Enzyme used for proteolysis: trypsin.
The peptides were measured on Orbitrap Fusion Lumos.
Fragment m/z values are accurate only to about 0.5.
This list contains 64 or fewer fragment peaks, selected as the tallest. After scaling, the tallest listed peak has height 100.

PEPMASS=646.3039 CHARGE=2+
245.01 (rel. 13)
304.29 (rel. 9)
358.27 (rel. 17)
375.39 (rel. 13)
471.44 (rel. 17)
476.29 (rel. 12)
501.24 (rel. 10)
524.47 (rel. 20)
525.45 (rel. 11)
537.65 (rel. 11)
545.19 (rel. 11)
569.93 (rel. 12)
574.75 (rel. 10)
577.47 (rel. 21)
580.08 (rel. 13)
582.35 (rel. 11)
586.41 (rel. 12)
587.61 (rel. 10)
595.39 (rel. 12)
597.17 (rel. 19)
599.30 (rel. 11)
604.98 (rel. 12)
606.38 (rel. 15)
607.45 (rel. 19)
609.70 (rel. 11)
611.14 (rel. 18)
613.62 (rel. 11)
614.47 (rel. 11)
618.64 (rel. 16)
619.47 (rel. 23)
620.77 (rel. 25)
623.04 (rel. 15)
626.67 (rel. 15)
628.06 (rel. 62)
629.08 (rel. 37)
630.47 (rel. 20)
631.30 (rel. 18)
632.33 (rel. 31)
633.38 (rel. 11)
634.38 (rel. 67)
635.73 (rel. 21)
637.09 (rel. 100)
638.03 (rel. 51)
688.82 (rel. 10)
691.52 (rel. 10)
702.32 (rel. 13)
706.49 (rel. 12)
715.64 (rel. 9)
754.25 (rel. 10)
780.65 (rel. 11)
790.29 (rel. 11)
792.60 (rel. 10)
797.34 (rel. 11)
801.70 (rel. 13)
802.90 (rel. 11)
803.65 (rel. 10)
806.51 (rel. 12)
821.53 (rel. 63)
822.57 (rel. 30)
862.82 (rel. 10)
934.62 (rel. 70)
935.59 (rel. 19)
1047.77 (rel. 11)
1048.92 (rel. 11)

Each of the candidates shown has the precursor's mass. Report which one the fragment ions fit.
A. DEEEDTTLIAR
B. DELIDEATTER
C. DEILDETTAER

C; DEILDETTAER. b and y ions matched to peaks: 4 for A, 12 for B and 14 for C.

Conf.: 99%
Identified fragments: y2 = 304.29; y3 = 375.39; y4 = 476.29; y5 = 577.47; y6 = 706.49; y7 = 821.53; y8 = 934.62; y9 = 1047.77; y9^2+ = 524.47; b3 = 358.27; b4 = 471.44; b5 = 586.41; prec-18^2+ = 637.09; y7 iso1 = 822.57; y8 iso1 = 935.59